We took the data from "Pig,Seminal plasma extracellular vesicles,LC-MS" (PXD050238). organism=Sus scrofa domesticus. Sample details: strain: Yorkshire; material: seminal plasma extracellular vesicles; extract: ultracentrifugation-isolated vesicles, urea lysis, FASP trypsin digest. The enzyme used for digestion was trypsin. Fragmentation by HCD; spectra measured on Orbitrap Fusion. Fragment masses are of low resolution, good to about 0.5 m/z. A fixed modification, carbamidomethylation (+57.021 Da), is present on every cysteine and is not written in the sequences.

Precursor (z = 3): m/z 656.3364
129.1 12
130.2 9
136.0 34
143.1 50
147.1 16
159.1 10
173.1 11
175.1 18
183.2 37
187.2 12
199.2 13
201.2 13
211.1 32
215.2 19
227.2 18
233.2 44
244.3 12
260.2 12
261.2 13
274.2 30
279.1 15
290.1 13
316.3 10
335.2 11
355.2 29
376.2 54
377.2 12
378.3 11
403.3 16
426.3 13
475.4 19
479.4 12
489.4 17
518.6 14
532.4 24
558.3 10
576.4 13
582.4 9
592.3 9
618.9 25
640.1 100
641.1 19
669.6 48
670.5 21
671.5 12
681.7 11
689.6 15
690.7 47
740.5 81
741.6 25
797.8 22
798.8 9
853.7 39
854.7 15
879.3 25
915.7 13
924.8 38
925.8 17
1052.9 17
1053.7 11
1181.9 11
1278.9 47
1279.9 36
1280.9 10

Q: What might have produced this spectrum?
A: LPYDVTPEQALAHEEVR
ID confidence: 0.99

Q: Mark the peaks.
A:
640.1	y11++
740.5	y6+
669.6	y5+
1278.9	y11+
690.7	y12++
853.7	y7+
924.8	y8+
183.2	a2+
1279.9	y11+ iso1
136.0	Y immonium
211.1	b2+
274.2	y2+
879.3	y15++
741.6	y6+ iso1
618.9	y16+++
532.4	y4+
797.8	y14++
670.5	y5+ iso1
175.1	y1+
489.4	b4+
1052.9	y9+
925.8	y8+ iso1
403.3	y3+
854.7	y7+ iso1
689.6	b6+
915.7	b8+
1053.7	y9+ iso1
681.7	y12-H2O++
1181.9	y10+

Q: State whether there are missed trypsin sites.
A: It has none.

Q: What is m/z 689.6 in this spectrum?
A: That peak, m/z 689.6, is b6+: the first 6 residues (LPYDVT), charge 1+.